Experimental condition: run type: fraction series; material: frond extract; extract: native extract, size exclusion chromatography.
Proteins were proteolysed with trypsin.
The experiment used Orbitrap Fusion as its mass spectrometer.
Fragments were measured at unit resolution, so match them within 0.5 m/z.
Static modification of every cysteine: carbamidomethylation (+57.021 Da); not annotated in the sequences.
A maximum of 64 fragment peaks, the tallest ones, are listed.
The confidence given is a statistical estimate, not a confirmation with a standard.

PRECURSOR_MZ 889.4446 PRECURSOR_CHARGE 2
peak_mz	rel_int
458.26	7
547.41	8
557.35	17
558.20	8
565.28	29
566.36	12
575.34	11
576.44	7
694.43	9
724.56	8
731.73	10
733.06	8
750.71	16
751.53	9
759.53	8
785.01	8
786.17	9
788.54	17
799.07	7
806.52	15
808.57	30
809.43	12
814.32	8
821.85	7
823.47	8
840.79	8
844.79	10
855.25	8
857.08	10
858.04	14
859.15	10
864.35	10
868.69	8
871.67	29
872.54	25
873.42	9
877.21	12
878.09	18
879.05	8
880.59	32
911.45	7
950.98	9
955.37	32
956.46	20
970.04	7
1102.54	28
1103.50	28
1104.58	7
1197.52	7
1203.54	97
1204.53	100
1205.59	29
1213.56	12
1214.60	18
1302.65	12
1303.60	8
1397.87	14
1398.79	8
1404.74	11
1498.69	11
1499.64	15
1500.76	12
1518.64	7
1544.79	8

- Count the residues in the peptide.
  15 residues in total.

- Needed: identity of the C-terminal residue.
  K, that is, lysine.

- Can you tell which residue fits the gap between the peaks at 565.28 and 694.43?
  A gap of 129.15 fits glutamate (E), residue mass 129.04.

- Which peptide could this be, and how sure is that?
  {"FLNTVTFFNEPSFSK": "99%"}

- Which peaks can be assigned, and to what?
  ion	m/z
b4-H2O	458.26
b5-H2O	557.35
y5	565.28
y5 13C	566.36
b5	575.34
y6	694.43
y13++	759.53
y7	808.57
y7 13C	809.43
b7	823.47
parent-H2O++	880.59
y8	955.37
y8 13C	956.46
y9	1102.54
y10	1203.54
b10	1213.56
y11	1302.65
y11 13C	1303.60
b13	1544.79

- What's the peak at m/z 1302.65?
  That's y11 at m/z 1302.65, in other words the last 11 residues (VTFFNEPSFSK), charge 1+.

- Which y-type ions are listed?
  y5, y6, y7, y8, y9, y10, y11 and y13.

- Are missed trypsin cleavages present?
  There are none.

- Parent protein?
  Uncharacterized protein (KP509_38G046400, A0A8T2Q3I6), residues 81 to 95.